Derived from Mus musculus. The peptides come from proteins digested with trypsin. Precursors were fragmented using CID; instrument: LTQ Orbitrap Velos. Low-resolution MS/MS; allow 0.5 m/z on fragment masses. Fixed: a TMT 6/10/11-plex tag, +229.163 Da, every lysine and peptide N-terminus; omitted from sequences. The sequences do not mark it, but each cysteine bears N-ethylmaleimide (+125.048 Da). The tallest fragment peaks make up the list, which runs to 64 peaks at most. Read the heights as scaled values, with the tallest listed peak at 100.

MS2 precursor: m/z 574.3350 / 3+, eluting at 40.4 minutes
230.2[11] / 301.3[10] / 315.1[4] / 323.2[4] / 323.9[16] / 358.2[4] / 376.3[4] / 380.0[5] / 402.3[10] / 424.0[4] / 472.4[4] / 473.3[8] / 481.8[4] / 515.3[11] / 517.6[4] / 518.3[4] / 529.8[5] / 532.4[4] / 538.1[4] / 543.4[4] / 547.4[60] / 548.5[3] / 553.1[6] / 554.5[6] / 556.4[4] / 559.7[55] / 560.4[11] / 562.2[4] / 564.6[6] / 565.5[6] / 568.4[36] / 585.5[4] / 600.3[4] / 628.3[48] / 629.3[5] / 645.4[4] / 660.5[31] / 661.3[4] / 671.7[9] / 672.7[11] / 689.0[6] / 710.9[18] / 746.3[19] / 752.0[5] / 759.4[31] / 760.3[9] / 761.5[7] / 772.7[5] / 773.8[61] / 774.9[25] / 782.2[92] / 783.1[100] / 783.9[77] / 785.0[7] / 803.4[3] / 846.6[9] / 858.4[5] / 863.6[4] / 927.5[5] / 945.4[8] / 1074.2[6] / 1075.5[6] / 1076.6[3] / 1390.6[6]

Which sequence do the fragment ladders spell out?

The precursor at m/z 574.3350, charge 3+, has a neutral mass of 1719.983 Da.

y ions read from the C-terminal end; the starting point is water plus a proton (19.018):
y2 532.4: +513.4 = a gap consistent with K(+229.16) + R
y3 645.4: +113.0 = L/I
y5 863.6: +218.2 = a gap consistent with A + F, or A + M(+15.99), or M + S
Last y ion to whole peptide (MH+): 857.4 = a gap, not read here

b ions in order from the N-terminus, measured from a proton (1.007):
b1 301.3: +300.3 = A with the terminal +229.16
b2 402.3: +101.0 = T
b4 628.3: +226.0 = a gap consistent with E + P, or L/I + L/I
b5 759.4: +131.1 = M
b6 858.4: +99.0 = V
b7 945.4: +87.0 = S

Between the cleavages of b 945.4 and y 645.4, by the precursor mass: 131.2 = M

These singly charged ions give only part of the sequence: AT<gap 226.0>MVSML<gap 513.4>. L stands for leucine or isoleucine, which have the same mass.

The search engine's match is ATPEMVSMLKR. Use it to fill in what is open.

226.0 Da is PE, whose residues add up to 226.095.
513.4 Da is K(tmt)R, whose residues add up to 513.359.
Calculated mass 1719.978 Da; observed 1719.983 Da.

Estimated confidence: 99%
Fragment assignments: b1 = 301.3, b2 = 402.3, y6^2 = 481.8, y2-NH3 = 515.3, b8-H2O^2 = 529.8, y2 = 532.4, y7^2 = 547.4, prec-H2O^3 = 568.4, b4 = 628.3, b4 isotope = 629.3, y3 = 645.4, y9^2 = 660.5, y10^2 = 710.9, b5 = 759.4, b5 isotope = 760.3, b10^2 = 773.8, y5-NH3 = 846.6, b6 = 858.4, y5 = 863.6, b7-H2O = 927.5, b7 = 945.4